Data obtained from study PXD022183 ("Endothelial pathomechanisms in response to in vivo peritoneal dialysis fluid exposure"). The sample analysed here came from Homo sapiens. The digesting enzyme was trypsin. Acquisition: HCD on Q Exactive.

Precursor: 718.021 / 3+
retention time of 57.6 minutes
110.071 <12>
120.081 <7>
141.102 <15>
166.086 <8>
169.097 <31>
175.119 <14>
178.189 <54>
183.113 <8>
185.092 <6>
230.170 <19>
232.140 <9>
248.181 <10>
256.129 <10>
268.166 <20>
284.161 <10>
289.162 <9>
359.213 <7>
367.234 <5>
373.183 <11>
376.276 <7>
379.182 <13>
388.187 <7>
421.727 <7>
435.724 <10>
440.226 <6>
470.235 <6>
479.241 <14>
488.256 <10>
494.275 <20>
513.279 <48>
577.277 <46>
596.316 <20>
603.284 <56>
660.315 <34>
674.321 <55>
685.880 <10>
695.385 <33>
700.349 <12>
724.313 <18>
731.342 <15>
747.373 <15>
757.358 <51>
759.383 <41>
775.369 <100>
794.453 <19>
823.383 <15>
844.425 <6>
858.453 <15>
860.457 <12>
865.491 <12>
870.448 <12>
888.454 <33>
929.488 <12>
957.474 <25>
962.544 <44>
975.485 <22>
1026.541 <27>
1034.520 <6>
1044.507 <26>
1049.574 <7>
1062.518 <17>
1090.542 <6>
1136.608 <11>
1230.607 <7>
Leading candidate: (tmt)-EEDATLSSPAVVM(ox)PTM(ox)GR - 99%
Mods: a TMT 6/10/11-plex tag on the N-terminus, oxidation on M13 and oxidation on M16
Calculated mass: 2151.0391 Da
Matched intensity: 67%
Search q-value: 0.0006
From protein: Methylmalonate-semialdehyde/malonate-semialdehyde dehydrogenase [acylating], mitochondrial (ALDH6A1, Q02252)
Taxon: Homo sapiens
Observed mass: 2151.041 Da
Order taken from the database: P9-A10, P14-M16
Identified fragments: 175.119 (y1); 232.140 (y2); 577.277 (y5); 724.313 (y6); 823.383 (y7); 1090.542 (y10); 359.213 (b1); 488.256 (b2); 603.284 (b3); 674.321 (b4); 775.369 (b5); 888.454 (b6); 975.485 (b7); 1062.518 (b8); 1230.607 (b10); 513.279 (y5-CH4SO); 660.315 (y6-CH4SO); 759.383 (y7-CH4SO); 858.453 (y8-CH4SO); 929.488 (y9-CH4SO); 1026.541 (y10-CH4SO); 757.358 (b5-H2O); 870.448 (b6-H2O); 957.474 (b7-H2O); 1044.507 (b8-H2O); 747.373 (a5); 860.457 (a6); 1034.520 (a8); 141.102 (int. PA-CO); 169.097 (int. PA); 185.092 (int. SP); 256.129 (int. SPA); 268.166 (int. PAV); 367.234 (int. PAVV); 230.170 (intact tag)